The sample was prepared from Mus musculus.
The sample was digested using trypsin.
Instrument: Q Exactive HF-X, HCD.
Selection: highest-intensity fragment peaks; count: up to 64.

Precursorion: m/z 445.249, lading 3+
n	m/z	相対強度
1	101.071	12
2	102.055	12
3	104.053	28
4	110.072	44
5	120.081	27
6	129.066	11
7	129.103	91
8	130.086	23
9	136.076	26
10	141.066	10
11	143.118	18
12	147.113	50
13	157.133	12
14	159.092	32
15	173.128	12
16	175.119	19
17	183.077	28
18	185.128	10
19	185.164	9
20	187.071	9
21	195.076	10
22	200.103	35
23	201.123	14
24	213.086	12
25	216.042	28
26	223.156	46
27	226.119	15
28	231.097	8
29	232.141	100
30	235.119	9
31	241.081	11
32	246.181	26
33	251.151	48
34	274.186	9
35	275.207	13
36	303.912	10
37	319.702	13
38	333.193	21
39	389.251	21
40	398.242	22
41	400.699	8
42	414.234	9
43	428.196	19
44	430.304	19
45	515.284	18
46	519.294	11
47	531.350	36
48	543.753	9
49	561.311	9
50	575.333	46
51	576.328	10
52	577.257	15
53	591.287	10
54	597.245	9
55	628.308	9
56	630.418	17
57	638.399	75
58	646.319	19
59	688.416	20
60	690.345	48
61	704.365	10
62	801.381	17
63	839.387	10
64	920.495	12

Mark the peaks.
104.053 (immonium M), 129.103 (y1-H2O), 130.086 (y1-NH3), 147.113 (y1), 159.092 (immonium W), 187.071 (b2), 275.207 (y2), 389.251 (y3), 414.234 (b4), 515.284 (b5), 575.333 (y4), 628.308 (b6-H2O), 646.319 (b6), 688.416 (y5), 920.495 (y7)

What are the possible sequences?
* ADKVTMLWNKK [confident]

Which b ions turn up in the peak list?
b2, b4, b5 and b6.

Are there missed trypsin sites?
The number of missed sites is 2: after K3 and K10.

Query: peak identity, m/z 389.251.
The peak at m/z 389.251 is y3: the last 3 residues (NKK), charge 1+.